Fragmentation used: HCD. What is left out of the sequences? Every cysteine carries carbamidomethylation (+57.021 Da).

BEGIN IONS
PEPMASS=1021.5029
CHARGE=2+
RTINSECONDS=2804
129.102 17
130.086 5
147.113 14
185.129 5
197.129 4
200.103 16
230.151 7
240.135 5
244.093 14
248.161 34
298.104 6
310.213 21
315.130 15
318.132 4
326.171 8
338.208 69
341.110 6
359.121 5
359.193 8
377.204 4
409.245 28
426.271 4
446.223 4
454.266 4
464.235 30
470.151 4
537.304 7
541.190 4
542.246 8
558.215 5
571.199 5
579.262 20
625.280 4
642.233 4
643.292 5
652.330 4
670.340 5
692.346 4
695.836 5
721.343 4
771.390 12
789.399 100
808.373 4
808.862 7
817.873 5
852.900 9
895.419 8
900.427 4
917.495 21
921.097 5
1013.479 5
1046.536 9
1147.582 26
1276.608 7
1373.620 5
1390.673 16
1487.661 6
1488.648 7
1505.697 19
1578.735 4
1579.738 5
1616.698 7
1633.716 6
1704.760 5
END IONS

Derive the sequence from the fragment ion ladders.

The precursor at m/z 1021.5029, charge 2+, has a neutral mass of 2040.991 Da.

Stepping through the y ions from the C-terminus, beginning from water plus a proton (19.018):
y1 147.113: +128.095 = K
y2 248.161: +101.048 = T
y3 377.204: +129.043 = E
y4 464.235: +87.031 = S
y5 579.262: +115.027 = D
y6 692.346: +113.084 = L/I
y7 789.399: +97.053 = P
y8 917.495: +128.096 = K
y9 1046.536: +129.041 = E
y10 1147.582: +101.046 = T
y12 1390.673: +243.091 = a gap, perhaps D + Q, or E + N, or G + W
y13 1505.697: +115.024 = D
Last y -> MH+ (whole peptide): 536.30 = a gap (residues unknown)

b ladder from the N-terminus, baseline proton = 1.007:
b 338.208: +337.201 = a gap (residues unknown)
b 409.245: +71.037 = A
b 537.304: +128.059 = Q
b 652.330: +115.026 = D
b 895.419: +243.089 = a gap, perhaps D + Q, or E + N, or G + W

From these steps alone: {337.201}AQD{243.089}TEKPLDSETK. L stands for leucine or isoleucine, which have the same mass.

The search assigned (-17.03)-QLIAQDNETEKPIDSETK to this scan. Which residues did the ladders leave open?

(-17.03)-QLI accounts for the 337.201 gap (calc. 337.200).
NE accounts for the 243.089 gap (calc. 243.086).
Total: 2040.985 Da calculated, 2040.991 Da from the precursor.

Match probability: 99%
Peaks accounted for: 129.10 [y1-H2O]; 130.09 [y1-NH3]; 147.11 [y1]; 185.13 [internal-IA]; 197.13 [a2]; 200.10 [internal-AQ]; 230.15 [y2-H2O]; 244.09 [internal-QD]; 248.16 [y2]; 310.21 [a3]; 315.13 [internal-AQD]; 318.13 [internal-SET]; 326.17 [internal-PID]; 338.21 [b3]; 341.11 [internal-DNE-H2O]; 359.12 [internal-DNE]; 359.19 [y3-H2O]; 377.20 [y3]; 409.25 [b4]; 426.27 [internal-LIAQ]; 446.22 [y4-H2O]; 454.27 [internal-KPID]; 464.24 [y4]; 537.30 [b5]; 542.25 [internal-PIDSE]; 579.26 [y5]; 643.29 [internal-PIDSET]; 652.33 [b6]; 692.35 [y6]; 695.84 [y12^2+]; 771.39 [y7-H2O]; 789.40 [y7]; 808.37 [y14-H2O^2+]; 808.86 [y14-NH3^2+]; 852.90 [y15^2+]; 895.42 [b8]; 917.50 [y8]; 1046.54 [y9]; 1147.58 [y10]; 1390.67 [y12]; 1505.70 [y13]